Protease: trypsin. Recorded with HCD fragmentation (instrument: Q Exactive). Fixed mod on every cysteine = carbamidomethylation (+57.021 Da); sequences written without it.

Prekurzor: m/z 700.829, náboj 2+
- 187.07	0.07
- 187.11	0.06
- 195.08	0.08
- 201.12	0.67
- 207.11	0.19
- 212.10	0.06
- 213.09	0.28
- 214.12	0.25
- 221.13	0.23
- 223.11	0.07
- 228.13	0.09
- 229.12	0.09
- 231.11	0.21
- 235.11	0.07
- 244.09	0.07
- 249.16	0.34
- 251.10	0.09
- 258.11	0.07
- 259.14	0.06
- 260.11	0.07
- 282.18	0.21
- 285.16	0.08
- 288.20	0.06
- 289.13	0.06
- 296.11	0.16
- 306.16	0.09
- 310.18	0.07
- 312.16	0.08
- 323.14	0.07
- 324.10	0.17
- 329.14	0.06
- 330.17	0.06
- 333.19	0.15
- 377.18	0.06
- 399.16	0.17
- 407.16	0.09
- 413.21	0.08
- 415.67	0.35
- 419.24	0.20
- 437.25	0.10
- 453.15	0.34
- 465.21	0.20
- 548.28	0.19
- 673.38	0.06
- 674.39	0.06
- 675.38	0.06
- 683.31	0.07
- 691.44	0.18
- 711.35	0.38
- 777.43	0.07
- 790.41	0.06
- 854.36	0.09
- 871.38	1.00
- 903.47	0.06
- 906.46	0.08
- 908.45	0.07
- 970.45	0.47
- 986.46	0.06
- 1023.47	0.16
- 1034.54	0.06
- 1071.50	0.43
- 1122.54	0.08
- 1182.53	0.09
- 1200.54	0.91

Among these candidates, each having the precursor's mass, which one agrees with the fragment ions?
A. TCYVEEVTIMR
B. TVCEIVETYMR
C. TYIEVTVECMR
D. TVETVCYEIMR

D = TVETVCYEIMR. The number of matched b and y ions is 3 for A, 3 for B, 2 for C and 10 for D.

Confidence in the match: confident, 99%
Assignments: 306.16 y2; 419.24 y3; 548.28 y4; 711.35 y5; 871.38 y6; 970.45 y7; 1071.50 y8; 1200.54 y9; 201.12 b2; 330.17 b3; 289.13 y2-NH3; 854.36 y6-NH3; 1182.53 y9-H2O; 312.16 b3-H2O; 413.21 b4-H2O; 229.12 internal VE; 260.11 internal VC; 296.11 internal CY-CO; 324.10 internal CY; 453.15 internal CYE